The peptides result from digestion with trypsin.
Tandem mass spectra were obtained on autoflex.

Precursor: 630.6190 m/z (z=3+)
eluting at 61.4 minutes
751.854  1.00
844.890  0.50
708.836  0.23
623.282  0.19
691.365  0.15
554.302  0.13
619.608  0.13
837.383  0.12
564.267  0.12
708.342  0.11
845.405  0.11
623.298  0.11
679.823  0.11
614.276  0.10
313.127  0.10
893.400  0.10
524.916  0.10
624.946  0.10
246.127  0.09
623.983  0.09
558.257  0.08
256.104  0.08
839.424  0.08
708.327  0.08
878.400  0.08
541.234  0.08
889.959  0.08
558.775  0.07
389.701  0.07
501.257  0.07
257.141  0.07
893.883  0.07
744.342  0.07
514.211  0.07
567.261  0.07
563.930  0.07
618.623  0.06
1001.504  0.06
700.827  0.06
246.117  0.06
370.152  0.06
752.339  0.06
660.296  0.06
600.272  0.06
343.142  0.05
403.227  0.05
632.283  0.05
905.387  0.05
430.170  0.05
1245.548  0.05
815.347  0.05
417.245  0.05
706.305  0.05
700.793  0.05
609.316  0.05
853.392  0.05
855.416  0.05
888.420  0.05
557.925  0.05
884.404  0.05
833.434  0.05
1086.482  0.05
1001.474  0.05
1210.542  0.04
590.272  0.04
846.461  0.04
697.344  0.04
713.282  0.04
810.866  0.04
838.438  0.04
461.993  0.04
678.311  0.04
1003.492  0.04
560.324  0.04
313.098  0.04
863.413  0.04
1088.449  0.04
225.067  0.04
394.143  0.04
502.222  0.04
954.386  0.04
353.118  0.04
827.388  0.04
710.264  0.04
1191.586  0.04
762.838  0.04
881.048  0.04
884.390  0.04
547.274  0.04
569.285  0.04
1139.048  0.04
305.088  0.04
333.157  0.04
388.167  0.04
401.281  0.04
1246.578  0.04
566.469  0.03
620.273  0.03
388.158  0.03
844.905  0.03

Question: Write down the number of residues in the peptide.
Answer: 15 residues in total.

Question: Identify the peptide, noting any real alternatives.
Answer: NSWSGIEDYFHHLER (0.99)

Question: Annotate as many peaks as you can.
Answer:
  751.85 y12(2+)
  844.89 y13(2+)
  623.28 y9(2+)
  691.37 y5
  554.30 y4
  708.34 y11(2+)
  679.82 y10(2+)
  614.28 y9-18(2+)
  624.95 precursor-17(3+)
  558.78 y8(2+)
  501.26 y7(2+)
  514.21 b5-18
  1001.50 y7
  370.15 b3-18
  1245.55 y9
  417.25 y3
  888.42 y14(2+)
  838.44 y6
  388.16 b3

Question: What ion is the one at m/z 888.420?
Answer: The signal at m/z 888.420 corresponds to y14(2+), namely the last 14 residues (SWSGIEDYFHHLER), charge 2+.

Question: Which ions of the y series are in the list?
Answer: y3, y4, y5, y6, y7, y8, y9, y10, y11, y12, y13 and y14.

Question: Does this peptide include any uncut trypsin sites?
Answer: Zero.

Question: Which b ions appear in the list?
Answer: b3.